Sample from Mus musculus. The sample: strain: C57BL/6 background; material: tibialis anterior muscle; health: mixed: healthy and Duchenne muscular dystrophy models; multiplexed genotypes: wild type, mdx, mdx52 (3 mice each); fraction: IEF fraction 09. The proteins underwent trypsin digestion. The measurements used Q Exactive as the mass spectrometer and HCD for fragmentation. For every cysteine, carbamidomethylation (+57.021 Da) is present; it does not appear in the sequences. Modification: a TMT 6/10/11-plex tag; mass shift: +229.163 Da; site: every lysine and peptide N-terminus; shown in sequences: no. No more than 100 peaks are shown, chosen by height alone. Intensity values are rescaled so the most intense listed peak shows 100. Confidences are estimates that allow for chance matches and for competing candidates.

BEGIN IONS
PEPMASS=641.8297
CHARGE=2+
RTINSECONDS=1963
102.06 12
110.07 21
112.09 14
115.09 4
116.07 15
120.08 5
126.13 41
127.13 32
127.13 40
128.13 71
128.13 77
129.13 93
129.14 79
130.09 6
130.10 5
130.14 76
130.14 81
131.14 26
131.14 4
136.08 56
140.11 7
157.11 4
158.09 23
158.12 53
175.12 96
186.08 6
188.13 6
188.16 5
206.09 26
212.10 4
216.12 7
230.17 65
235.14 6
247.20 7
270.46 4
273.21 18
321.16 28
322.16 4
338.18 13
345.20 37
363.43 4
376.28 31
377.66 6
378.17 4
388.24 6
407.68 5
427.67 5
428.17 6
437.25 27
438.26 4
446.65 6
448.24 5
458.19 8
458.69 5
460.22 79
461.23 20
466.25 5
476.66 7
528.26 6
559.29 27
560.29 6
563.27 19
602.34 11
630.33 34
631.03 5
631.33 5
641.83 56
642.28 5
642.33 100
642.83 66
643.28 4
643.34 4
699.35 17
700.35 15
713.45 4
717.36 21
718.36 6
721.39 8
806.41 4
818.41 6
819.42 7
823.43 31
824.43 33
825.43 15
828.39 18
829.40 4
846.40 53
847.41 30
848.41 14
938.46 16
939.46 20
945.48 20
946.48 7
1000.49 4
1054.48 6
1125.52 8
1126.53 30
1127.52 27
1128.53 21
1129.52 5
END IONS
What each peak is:
- 175.12: y1 +R
- 338.18: y2 +Y
- 437.25: y3 +V
- 823.43: y7
- 938.46: y8 +D
- 345.20: b1 +D
- 460.22: b2 +D
- 559.29: b3 +V
- 630.33: b4 +A
- 717.36: b5 +S
- 846.40: b6 +E
- 945.48: b7 +V
- 157.11: y1-18
- 158.09: y1-17
- 321.16: y2-17
- 806.41: y7-17
- 699.35: b5-18
- 828.39: b6-18
- 602.34: a4
- 818.41: a6
- 641.83: prec^2
- 102.06: imm(E)
- 112.09: imm(R-17)
- 136.08: imm(Y)
- 230.17: tag ion
- 126.13: reporter ion
- 127.13: reporter ion
- 127.13: reporter ion
- 128.13: reporter ion
- 128.13: reporter ion
- 129.13: reporter ion
- 129.14: reporter ion
- 130.14: reporter ion
- 130.14: reporter ion
- 131.14: reporter ion
- 131.14: reporter ion
- 322.16: y2-17 iso1
- 438.26: y3 iso1
- 461.23: b2 iso1
- 560.29: b3 iso1
- 631.33: b4 iso1
- 700.35: b5-18 iso1
- 718.36: b5 iso1
- 824.43: y7 iso1
- 825.43: y7 iso2
- 829.40: b6-18 iso1
- 847.41: b6 iso1
- 848.41: b6 iso2
- 946.48: b7 iso1
What it could be: {"DDVASEVYR": "firm, 99%"}
Theoretical neutral mass: 1281.6404 Da; Mass error: +3.5 ppm; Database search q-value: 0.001; Source protein: GPI-anchor transamidase component PIGS (Pigs, Q6PD26); Position in protein: 459-467; Neutral mass: 1281.645 Da; Stretches of unproven order: none